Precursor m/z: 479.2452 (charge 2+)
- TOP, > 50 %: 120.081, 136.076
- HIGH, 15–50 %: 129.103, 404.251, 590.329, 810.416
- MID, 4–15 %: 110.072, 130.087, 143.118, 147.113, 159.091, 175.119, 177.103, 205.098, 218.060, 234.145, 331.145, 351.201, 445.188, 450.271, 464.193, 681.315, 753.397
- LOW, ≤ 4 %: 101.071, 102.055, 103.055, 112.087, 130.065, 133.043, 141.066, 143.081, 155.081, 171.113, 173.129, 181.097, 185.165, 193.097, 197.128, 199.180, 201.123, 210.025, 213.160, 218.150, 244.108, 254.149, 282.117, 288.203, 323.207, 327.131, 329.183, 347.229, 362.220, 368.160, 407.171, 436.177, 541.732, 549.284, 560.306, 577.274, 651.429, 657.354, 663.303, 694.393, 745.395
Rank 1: FGYWGLSK - 0.99
PTMs: none
Molecular formula: C48H64N10O11
Mass error: +0.3 ppm
Explained intensity: 73%
Bonds covered: 7 of 7
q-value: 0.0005
From protein: ATP-dependent 6-phosphofructokinase (pfk, O15648)
Location: 137-144
Precursor neutral mass: 956.476 Da
Fragment ions: {"120.081": "imm. F", "129.103": "y1-H2O+", "130.087": "y1-NH3+", "136.076": "imm. Y", "143.118": "GL-CO internal", "147.113": "y1+", "159.091": "imm. W", "171.113": "GL internal", "173.129": "LS-CO internal", "177.103": "a2+", "201.123": "LS internal", "205.098": "b2+", "234.145": "y2+", "244.108": "WG internal", "347.229": "y3+", "368.160": "b3+", "404.251": "y4+", "407.171": "GYW internal", "464.193": "GYWG internal", "590.329": "y5+", "753.397": "y6+", "810.416": "y7+"}

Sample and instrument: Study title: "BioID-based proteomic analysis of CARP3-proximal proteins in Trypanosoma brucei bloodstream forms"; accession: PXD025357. The sample derives from Trypanosoma brucei. BioID streptavidin enrichment; short SDS-PAGE single band, reduction, alkylation, in-gel trypsin digest; nanoLC C18 108 min gradient on Q Exactive, positive mode, top-12 data-dependent HCD. Experimental condition: material: cells; time: bloodstream form. The peptides result from digestion with trypsin. Instrument: Q Exactive. Peaks come from MaxQuant's processed lists, in which most multiply charged fragments are given as 1+.